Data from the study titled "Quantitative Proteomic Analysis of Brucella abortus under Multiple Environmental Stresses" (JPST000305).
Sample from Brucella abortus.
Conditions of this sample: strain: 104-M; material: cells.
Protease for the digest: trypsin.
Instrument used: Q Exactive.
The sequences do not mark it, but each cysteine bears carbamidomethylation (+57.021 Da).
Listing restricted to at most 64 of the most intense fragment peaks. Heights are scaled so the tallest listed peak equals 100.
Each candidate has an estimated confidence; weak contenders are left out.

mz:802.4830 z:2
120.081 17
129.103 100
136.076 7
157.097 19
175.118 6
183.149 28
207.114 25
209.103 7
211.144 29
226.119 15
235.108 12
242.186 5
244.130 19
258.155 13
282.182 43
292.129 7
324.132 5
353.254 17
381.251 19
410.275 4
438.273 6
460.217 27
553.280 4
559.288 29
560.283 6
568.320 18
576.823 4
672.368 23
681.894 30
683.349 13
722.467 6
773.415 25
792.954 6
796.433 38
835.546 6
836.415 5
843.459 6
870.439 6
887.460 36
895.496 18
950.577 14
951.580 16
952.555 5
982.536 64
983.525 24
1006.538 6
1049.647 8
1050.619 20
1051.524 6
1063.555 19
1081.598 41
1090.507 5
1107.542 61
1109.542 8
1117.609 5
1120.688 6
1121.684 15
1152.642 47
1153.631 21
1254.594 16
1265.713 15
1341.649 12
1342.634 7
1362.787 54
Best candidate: LKPLAVSVLDAGGHVK, probability 99%
Modified residues: none | Chemical formula: C73H126N20O20 | Calculated monoisotopic mass: 1602.9457 Da | Bond coverage: 9 of 15 | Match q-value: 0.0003 | Protein: GlcG protein (BruAb1_1757, Q57BA9) | Location: 25-40 | Species: Brucella abortus | Order taken from the database: L1-K2, A11-K16
Annotated peaks:
* 129.103 = y(1)-H2O
* 242.186 = b(2)
* 282.182 = int(PLA)
* 381.251 = int(PLAV)
* 410.275 = int(KPLA)
* 568.320 = y(6)
* 576.823 = y(12)++
* 681.894 = y(14)++
* 683.349 = y(7)
* 796.433 = y(8)
* 895.496 = y(9)
* 982.536 = y(10)
* 1081.598 = y(11)
* 1152.642 = y(12)
* 1265.713 = y(13)
* 1362.787 = y(14)
Looks chimeric with: TKDHAVDIALLHLR, charge 2, m/z 801.46; its peaks: y(1) 175.118, y(6) 722.467, y(8) 950.577, y(9) 1049.647, y(10) 1120.688